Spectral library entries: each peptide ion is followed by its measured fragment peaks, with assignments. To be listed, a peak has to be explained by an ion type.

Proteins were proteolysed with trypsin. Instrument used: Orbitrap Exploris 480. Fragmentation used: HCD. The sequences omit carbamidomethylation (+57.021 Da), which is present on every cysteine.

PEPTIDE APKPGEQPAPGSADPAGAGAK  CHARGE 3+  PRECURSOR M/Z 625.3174
(101.071 | 10) (imm(Q))
(102.055 | 5) (imm(E))
(129.102 | 17) (y1-H2O)
(130.086 | 5) (y1-NH3)
(141.102 | 13) (a2)
(147.113 | 12) (y1)
(155.082 | 9) (int PG)
(169.097 | 12) (b2)
(200.103 | 8) (int AGA)
(201.124 | 5) (y2-NH3)
(218.150 | 4) (y2)
(226.155 | 16) (int PK)
(284.125 | 7) (int PGE)
(286.164 | 5) (y7^2)
(297.192 | 4) (b3)
(346.175 | 7) (b7-NH3^2)
(354.688 | 17) (b7^2)
(394.705 | 5) (b8-NH3^2)
(403.211 | 19) (b8^2)
(412.183 | 13) (int PGEQ)
(428.178 | 17) (int PGSAD)
(438.732 | 20) (b9^2)
(490.744 | 6) (y12-H2O^2)
(499.749 | 53) (y12^2)
(571.320 | 65) (y7)
(580.273 | 4) (int PGEQPA)
(637.329 | 6) (int PKPGEQ)
(686.347 | 11) (y8)
(708.368 | 49) (b7)
(757.383 | 8) (y9)
(844.417 | 11) (y10)
(876.458 | 30) (b9)
(901.439 | 17) (y11)
(980.483 | 6) (y12-H2O)
(998.491 | 100) (y12)
How sure: firm

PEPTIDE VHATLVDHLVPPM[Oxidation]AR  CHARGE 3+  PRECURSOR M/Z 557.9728
(110.071 | 77) (imm(H))
(175.119 | 14) (y1)
(209.103 | 6) (int HA)
(209.140 | 16) (a2)
(215.139 | 7) (int TL)
(237.135 | 57) (b2)
(294.152 | 15) (y5^2)
(308.172 | 15) (b3)
(423.235 | 16) (int HATL)
(437.232 | 61) (b8^2)
(468.758 | 6) (y8^2)
(490.243 | 6) (y4)
(493.774 | 30) (b9^2)
(522.304 | 7) (b5)
(523.299 | 57) (y5-CH4SO)
(524.948 | 11) (y14^3)
(543.309 | 6) (b10^2)
(587.297 | 100) (y5)
(622.367 | 23) (y6-CH4SO)
(682.870 | 5) (y12^2)
(686.360 | 39) (y6)
(718.390 | 28) (y13^2)
(735.451 | 10) (y7-CH4SO)
(736.396 | 27) (b7)
(873.453 | 8) (b8)
How sure: firm

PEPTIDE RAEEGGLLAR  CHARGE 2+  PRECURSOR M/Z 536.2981
(112.087 | 9) (imm(R-NH3))
(157.108 | 12) (y1-H2O)
(158.092 | 11) (y1-NH3)
(175.119 | 70) (y1)
(229.130 | 13) (y2-NH3)
(244.093 | 12) (int EGG)
(357.188 | 8) (b3)
(486.229 | 9) (b4)
(527.295 | 12) (p-H2O^2)
(527.786 | 100) (p-NH3^2)
(586.367 | 14) (y6)
(600.274 | 9) (b6)
(713.357 | 25) (b7)
(715.411 | 16) (y7)
(798.448 | 7) (a8)
(826.442 | 21) (b8)
(844.452 | 10) (y8)
(869.483 | 13) (a9)
(897.479 | 24) (b9)
(915.490 | 25) (y9)
How sure: firm

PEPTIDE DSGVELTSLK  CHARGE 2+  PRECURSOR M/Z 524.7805
(102.055 | 8) (imm(E))
(129.102 | 52) (y1-H2O)
(130.086 | 14) (y1-NH3)
(147.113 | 33) (y1)
(175.071 | 66) (a2)
(185.056 | 24) (b2-H2O)
(203.066 | 27) (b2)
(242.077 | 55) (b3-H2O)
(260.087 | 25) (b3)
(260.197 | 11) (y2)
(331.161 | 15) (a4)
(347.229 | 20) (y3)
(359.156 | 7) (b4)
(448.277 | 26) (y4)
(561.361 | 30) (y5)
(672.395 | 17) (y6-H2O)
(690.403 | 100) (y6)
(789.473 | 18) (y7)
(846.493 | 57) (y8)
How sure: firm

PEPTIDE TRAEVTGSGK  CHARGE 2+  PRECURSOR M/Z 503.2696
(101.107 | 7) (imm(K))
(102.055 | 14) (imm(E))
(129.102 | 100) (y1-H2O)
(130.086 | 33) (y1-NH3)
(147.113 | 74) (y1)
(186.124 | 18) (y2-H2O)
(204.134 | 43) (y2)
(241.130 | 12) (b2-NH3)
(258.143 | 15) (int VTG)
(291.167 | 11) (y3)
(348.188 | 17) (y4)
(449.236 | 9) (y5)
(458.237 | 13) (b4)
(494.267 | 30) (p-H2O^2)
(548.305 | 7) (y6)
(557.301 | 16) (b5)
(658.353 | 11) (b6)
(715.372 | 18) (b7)
(748.384 | 15) (y8)
(774.409 | 15) (a8)
(802.406 | 29) (b8)
(831.434 | 12) (a9)
(859.427 | 35) (b9)
How sure: firm